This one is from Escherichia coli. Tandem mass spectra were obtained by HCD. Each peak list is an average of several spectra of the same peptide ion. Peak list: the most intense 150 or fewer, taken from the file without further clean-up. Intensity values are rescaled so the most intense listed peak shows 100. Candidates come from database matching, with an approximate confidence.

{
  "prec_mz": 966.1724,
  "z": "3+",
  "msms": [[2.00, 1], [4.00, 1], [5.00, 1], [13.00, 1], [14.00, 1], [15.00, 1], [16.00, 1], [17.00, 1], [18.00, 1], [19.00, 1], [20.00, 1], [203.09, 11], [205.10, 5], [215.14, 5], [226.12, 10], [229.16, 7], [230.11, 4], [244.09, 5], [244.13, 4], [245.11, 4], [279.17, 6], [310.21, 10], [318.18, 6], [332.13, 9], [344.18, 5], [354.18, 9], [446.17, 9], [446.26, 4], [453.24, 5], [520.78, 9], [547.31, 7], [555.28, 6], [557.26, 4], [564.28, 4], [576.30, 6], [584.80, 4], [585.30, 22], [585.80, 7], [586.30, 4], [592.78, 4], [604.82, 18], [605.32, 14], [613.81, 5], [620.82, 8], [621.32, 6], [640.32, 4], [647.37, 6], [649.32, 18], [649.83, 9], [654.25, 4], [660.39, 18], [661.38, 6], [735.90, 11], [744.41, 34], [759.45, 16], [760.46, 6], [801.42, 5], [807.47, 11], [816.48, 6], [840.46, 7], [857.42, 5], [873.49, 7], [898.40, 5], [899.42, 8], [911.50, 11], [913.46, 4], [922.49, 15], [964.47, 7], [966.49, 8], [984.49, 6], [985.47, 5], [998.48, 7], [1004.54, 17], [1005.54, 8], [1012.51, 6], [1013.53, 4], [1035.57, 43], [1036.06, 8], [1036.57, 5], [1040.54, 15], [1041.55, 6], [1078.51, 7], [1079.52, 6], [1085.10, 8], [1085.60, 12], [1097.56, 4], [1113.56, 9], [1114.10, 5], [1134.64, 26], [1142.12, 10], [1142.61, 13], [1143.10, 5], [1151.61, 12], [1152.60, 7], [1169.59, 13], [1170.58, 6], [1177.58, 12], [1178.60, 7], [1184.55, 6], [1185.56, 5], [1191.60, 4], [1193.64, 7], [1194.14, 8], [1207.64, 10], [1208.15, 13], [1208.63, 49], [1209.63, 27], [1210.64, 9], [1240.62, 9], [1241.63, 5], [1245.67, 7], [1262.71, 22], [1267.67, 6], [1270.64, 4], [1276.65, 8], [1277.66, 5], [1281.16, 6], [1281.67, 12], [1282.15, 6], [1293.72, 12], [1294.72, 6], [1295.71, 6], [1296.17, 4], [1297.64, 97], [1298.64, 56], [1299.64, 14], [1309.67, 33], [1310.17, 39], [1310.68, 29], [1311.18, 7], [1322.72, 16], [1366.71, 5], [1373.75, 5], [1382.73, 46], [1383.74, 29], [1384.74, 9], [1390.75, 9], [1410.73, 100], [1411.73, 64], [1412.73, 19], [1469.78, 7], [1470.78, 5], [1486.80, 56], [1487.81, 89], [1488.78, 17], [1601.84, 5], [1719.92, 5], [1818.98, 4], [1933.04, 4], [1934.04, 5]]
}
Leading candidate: LAEGLREAAEEAGIPLVVNHVGGMFGIF
ID confidence: near certain
Mods: none
Calculated mass: 2895.4953 Da
Stretches of unproven order: L1-A8, P15-L16, I27-F28
Fragment assignments: internal FG = 205.10; y2 = 279.17; internal PLV = 310.21; y3-H2O = 318.18; b10^2 = 520.78; b11-H2O^2 = 576.30; b11^2 = 585.30; b11^2 13C = 585.80; b11^2 13C2 = 586.30; b12^2 = 620.82; b12^2 13C = 621.32; b13-H2O^2 = 640.32; b13^2 = 649.32; b13^2 13C = 649.83; internal PLVVNH = 660.39; internal PLVVNH 13C = 661.38; b8 = 840.46; b9 = 911.50; y9 = 964.47; y19-H2O^2 = 984.49; b20^2 = 1035.57; b20^2 13C = 1036.06; b20^2 13C2 = 1036.57; b10 = 1040.54; b10 13C = 1041.55; y10 = 1078.51; y10 13C = 1079.52; b21^2 = 1085.10; b21^2 13C = 1085.60; b23^2 = 1142.12; b23^2 13C = 1142.61; b23^2 13C2 = 1143.10; b11-H2O = 1151.61; b11-H2O 13C = 1152.60; b11 = 1169.59; b11 13C = 1170.58; y11 = 1177.58; b24^2 = 1207.64; b24^2 13C = 1208.15; b12 = 1240.62; b12 13C = 1241.63; y12 = 1276.65; y12 13C = 1277.66; b25^2 = 1281.16; b25^2 13C = 1281.67; b25^2 13C2 = 1282.15; b13 = 1297.64; b13 13C = 1298.64; b13 13C2 = 1299.64; b26^2 = 1309.67; b26^2 13C = 1310.17; b26^2 13C2 = 1310.68; b26^2 13C3 = 1311.18; a14 = 1382.73; a14 13C = 1383.74; a14 13C2 = 1384.74; b14 = 1410.73; b14 13C = 1411.73; b14 13C2 = 1412.73; y14-NH3 = 1469.78; y14-NH3 13C = 1470.78; y14 = 1486.80; y14 13C = 1487.81; b17 = 1719.92; b18 = 1818.98; b19 = 1933.04; b19 13C = 1934.04